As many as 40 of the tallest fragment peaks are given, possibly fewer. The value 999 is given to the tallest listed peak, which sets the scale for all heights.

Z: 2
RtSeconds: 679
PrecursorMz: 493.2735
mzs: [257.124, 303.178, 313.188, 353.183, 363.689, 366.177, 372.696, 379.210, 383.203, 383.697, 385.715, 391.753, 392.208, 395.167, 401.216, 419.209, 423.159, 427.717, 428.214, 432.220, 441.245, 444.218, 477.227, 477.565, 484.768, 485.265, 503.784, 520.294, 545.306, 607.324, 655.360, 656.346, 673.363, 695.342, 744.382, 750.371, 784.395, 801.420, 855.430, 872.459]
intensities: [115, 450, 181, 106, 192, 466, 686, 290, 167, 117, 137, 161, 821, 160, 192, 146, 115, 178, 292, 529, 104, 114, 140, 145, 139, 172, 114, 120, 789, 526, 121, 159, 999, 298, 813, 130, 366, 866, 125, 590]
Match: LAQQLEQR
Reliability: 99%
Chemical formula: C41H72N14O14
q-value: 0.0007
Protein: DnaJ domain protein (MXAN_2049, Q1DAP5)
Stretches of unproven order: Q7-R8
Peak identities:
257.12  int(QQ)
303.18  y2
313.19  b3
392.21  y6-H2O²⁺
401.22  y6²⁺
432.22  y3
441.25  b4
545.31  y4
655.36  y5-H2O
673.36  y5
784.40  y6-NH3
801.42  y6
855.43  y7-NH3
872.46  y7

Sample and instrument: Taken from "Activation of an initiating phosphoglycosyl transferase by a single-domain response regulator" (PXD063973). The sample was prepared from Myxococcus xanthus DK 1622. Recorded for this sample: strain: DK1622 background; material: cells. The peptides come from proteins digested with trypsin. Instrument: Orbitrap Exploris 480; fragmentation: HCD.